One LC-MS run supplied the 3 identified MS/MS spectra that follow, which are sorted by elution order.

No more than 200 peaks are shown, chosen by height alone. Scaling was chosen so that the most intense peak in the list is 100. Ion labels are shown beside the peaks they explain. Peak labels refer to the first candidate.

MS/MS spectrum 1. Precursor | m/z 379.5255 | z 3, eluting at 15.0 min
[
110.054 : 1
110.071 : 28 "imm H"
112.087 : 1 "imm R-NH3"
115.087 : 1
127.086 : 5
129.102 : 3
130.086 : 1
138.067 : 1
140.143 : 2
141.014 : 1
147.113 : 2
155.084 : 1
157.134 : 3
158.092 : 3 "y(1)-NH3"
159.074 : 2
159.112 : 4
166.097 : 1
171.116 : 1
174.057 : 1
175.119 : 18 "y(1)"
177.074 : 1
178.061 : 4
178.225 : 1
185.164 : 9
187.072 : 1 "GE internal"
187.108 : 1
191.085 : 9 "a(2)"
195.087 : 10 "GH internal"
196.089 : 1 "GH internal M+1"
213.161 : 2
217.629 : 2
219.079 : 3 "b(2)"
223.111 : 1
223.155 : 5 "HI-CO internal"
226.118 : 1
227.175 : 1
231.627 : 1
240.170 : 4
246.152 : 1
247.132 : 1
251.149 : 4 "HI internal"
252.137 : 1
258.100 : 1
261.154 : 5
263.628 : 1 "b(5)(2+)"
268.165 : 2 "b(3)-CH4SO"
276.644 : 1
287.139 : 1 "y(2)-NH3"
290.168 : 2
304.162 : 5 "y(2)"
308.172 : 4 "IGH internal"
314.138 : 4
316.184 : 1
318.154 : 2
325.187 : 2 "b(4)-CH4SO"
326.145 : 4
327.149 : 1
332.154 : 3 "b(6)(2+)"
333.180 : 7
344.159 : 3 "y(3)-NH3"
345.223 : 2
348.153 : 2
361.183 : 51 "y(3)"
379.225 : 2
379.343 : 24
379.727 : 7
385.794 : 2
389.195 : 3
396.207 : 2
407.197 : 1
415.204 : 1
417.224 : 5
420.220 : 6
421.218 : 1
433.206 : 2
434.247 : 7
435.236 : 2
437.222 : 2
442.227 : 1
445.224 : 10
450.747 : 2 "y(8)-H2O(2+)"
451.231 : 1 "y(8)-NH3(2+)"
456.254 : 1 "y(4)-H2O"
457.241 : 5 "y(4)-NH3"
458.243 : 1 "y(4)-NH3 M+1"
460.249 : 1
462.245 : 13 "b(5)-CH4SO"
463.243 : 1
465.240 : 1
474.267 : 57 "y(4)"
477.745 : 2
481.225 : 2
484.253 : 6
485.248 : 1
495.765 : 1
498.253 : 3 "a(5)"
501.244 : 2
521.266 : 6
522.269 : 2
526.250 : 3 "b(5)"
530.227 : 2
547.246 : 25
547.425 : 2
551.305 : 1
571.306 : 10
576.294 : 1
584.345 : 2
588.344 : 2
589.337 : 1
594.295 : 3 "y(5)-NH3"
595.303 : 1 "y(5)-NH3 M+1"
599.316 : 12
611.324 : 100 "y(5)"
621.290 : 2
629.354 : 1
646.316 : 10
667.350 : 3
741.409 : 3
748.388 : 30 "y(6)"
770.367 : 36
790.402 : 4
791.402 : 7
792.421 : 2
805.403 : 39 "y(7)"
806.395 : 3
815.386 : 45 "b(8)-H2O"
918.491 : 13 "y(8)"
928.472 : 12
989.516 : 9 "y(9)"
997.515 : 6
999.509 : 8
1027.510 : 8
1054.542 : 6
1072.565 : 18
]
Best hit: M[Oxidation]AIGHHIGER
Conf.: near certain, 99%
Intensity explained: 56%
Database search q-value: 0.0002
Observed mass: 1135.555 Da
Likely interfering peptide: SASVSDKDVAR (3+, m/z 378.86): 159.07: b(2); 345.22: y(3); 460.25: y(4); 588.34: y(5); 790.40: y(7)

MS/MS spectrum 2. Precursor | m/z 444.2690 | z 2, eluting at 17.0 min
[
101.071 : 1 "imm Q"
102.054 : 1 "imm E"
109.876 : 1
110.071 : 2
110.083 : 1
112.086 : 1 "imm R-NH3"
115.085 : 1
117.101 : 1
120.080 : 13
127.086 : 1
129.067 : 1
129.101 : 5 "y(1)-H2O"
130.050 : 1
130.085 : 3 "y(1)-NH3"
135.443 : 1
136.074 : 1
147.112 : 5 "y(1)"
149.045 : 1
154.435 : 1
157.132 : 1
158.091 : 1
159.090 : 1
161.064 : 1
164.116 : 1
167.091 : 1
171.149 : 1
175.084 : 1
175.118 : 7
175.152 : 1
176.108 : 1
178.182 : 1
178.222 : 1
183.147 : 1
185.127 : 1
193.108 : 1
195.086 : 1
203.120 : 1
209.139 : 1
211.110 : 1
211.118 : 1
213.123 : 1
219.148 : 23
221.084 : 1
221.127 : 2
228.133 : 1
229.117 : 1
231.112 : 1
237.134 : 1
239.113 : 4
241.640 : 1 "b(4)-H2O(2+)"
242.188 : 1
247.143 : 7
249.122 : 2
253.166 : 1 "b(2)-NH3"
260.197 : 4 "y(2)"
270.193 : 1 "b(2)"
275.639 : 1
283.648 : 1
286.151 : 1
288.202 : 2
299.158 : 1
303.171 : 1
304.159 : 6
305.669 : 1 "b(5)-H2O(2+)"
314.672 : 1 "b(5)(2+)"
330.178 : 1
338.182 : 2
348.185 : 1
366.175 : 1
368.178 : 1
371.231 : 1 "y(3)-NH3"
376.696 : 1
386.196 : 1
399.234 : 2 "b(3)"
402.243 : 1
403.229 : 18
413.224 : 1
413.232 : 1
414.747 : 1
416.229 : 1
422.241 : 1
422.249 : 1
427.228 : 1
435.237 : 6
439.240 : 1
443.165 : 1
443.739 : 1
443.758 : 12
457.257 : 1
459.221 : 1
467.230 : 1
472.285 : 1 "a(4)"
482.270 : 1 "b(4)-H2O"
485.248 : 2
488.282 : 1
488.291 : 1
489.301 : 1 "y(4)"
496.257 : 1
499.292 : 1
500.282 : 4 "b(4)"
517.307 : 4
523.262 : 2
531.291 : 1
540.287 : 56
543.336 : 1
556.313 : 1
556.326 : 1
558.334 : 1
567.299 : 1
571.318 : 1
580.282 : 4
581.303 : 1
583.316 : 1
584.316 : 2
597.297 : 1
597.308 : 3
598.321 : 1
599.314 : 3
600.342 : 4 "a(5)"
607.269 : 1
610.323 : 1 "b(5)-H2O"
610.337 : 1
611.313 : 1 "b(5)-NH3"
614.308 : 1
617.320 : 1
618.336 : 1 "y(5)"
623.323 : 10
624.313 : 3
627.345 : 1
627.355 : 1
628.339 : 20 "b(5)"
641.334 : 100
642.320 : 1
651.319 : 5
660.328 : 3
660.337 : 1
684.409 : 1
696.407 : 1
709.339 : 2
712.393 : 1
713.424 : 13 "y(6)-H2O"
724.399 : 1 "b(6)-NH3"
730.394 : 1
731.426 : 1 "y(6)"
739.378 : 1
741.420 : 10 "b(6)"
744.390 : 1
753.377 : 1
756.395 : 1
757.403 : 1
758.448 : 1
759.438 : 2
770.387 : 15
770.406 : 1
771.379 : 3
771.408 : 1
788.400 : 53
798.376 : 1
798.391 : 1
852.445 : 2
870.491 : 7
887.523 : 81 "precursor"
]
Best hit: RLETQLK
Conf.: very likely, 90%
Intensity explained: 27%
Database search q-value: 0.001
Organism: Drosophila melanogaster
Observed mass: 886.523 Da

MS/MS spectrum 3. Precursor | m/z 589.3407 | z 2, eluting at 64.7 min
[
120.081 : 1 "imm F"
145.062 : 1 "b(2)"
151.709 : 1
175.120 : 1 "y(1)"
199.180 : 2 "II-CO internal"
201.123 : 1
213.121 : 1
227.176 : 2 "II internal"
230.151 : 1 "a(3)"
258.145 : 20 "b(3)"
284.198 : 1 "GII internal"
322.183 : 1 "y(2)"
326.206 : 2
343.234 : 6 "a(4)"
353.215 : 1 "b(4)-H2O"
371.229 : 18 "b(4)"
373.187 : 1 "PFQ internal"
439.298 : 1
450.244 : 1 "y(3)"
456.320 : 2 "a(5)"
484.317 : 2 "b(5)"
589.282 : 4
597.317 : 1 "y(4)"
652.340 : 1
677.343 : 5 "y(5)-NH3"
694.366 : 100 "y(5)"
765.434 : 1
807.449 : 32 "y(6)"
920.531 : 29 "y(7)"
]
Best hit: SGIIIPFQFR
Conf.: very likely, 90%
Intensity explained: 95%
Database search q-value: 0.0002
Observed mass: 1176.667 Da

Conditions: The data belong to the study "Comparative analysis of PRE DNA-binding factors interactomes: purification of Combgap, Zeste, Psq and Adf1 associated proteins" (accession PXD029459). Sample origin: Drosophila melanogaster. Affinity purification coupled to mass spectrometry was used to identify proteins associated with four Polycomb Response Element DNA-binding factors (Combgap, Psq, Zeste and Adf1) in Drosophila. Nuclear extracts from S2 cells were immunoprecipitated with polyclonal antibodies against each factor or with non-immune rabbit IgG as a control, each in triplicate. S2 nuclear extract immunoprecipitated with antibody-coupled protein A Sepharose, SDS elution, TCA precipitation, SDC reduction/alkylation, trypsin digestion, SDB-RPS StageTip cleanup; nanoLC C18 reverse phase, Orbitrap Fusion Lumos, DDA with HCD. Sample conditions: strain: S2 cells; material: nuclear extract; extract: immunoprecipitation eluate. Enzymatic digestion was performed using trypsin. Note that the instrument was Orbitrap Fusion Lumos.